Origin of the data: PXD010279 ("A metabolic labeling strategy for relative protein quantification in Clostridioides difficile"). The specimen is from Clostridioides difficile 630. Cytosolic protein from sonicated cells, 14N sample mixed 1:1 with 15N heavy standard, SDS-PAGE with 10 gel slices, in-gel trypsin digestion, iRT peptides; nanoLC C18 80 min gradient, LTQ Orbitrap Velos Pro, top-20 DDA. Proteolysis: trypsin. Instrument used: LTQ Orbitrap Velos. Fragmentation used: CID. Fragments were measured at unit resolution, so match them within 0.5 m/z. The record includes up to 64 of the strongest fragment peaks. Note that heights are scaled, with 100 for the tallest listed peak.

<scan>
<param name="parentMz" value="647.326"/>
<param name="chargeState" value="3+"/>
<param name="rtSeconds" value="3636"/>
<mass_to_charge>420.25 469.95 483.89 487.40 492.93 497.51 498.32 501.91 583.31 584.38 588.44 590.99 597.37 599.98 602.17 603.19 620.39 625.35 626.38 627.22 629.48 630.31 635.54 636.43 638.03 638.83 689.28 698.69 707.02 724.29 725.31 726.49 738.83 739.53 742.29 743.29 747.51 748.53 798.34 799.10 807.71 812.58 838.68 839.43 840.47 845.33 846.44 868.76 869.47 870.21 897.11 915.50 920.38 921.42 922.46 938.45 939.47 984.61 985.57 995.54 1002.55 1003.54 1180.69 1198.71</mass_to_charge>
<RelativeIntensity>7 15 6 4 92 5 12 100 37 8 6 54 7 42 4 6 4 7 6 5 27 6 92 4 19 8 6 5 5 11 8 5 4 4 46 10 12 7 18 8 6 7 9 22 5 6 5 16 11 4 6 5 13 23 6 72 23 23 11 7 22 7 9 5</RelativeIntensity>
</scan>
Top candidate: YYDNSVPVPSATTDLLGK (90%)
Formula: C87H134N20O30; Bond coverage: 6 of 17; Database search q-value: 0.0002; Source protein: Nitrilase (Carbon-nitrogen hydrolase) (CD630_28420, Q183S8); Observed mass: 1938.956 Da; Residues the ladder does not order: Y1-V6, P9-A11, T12-L15, G17-K18
Fragment assignments: 469.95 -> b8++; 492.93 -> y10-H2O++; 501.91 -> y10++; 590.99 -> y12-H2O++; 597.37 -> b11++; 599.98 -> y12++; 724.29 -> b6-H2O; 742.29 -> b6; 743.29 -> b6 M+1; 747.51 -> y7; 748.53 -> y7 M+1; 812.58 -> b15++; 839.43 -> b7; 840.47 -> b7 M+1; 868.76 -> b16++; 920.38 -> b8-H2O; 921.42 -> b8-NH3; 922.46 -> b8-NH3 M+1; 938.45 -> b8; 939.47 -> b8 M+1; 1002.55 -> y10; 1003.54 -> y10 M+1; 1180.69 -> y12-H2O; 1198.71 -> y12